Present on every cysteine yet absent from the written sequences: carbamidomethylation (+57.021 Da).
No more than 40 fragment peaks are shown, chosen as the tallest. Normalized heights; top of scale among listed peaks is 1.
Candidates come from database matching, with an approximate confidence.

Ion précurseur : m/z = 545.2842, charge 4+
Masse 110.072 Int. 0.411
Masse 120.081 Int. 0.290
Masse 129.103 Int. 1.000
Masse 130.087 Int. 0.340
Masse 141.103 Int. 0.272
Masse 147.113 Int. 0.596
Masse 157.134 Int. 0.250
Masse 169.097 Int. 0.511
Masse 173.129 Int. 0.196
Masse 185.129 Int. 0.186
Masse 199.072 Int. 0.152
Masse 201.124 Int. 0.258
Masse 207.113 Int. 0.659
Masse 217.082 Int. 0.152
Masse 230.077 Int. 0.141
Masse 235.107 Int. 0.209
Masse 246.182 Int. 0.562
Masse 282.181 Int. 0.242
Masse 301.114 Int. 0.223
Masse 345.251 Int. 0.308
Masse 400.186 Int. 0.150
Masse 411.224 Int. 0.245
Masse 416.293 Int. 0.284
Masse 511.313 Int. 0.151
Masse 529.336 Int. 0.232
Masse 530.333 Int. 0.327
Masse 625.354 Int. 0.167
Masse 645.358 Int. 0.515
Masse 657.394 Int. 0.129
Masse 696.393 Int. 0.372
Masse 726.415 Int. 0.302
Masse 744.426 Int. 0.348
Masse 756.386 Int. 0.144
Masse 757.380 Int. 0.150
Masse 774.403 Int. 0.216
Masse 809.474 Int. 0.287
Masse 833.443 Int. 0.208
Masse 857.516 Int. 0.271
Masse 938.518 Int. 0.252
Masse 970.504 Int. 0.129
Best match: SFKEEIVHFSISEDNAVVK (very strong, 99%)
Mods: none
Theoretical neutral mass: 2177.1004 Da
Share of listed intensity explained: 64%
Backbone bonds with an ion: 10 of 18
Protein: Small subunit processome component 20 homolog (UTP20, O75691)
Location: 983-1001
Observed mass: 2177.108 Da
Order not fixed by the main ion series: S1-F2, K3-V7, F9-S12
Assigned peaks: [(129.103, "y1-H2O"), (207.113, "a2"), (147.113, "y1"), (246.182, "y2"), (645.358, "y6"), (110.072, "immonium H"), (130.087, "y1-NH3"), (530.333, "y5"), (345.251, "y3"), (120.081, "immonium F"), (416.293, "y4"), (201.124, "SI internal"), (301.114, "DNA internal"), (774.403, "y7"), (235.107, "b2"), (833.443, "b7"), (173.129, "y3²⁺"), (199.072, "SE-H2O internal"), (217.082, "SE internal"), (400.186, "DNAV internal"), (757.380, "y7-NH3"), (756.386, "y7-H2O"), (230.077, "DN internal"), (970.504, "b8")]
Apparently also in the isolation window: KISSIQSIVPALEIANAHRK (4+), giving y4 511.313, b5 529.336, y5 625.354, b6 657.394, y6 696.393, b7 744.426, y7 809.474, b8 857.516, y8 938.518

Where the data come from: Species: Homo sapiens. Sample conditions: strain: HEK293T; material: cells; method: Q Exactive, data-dependent MS/MS. Digested with trypsin. Frag. method: HCD.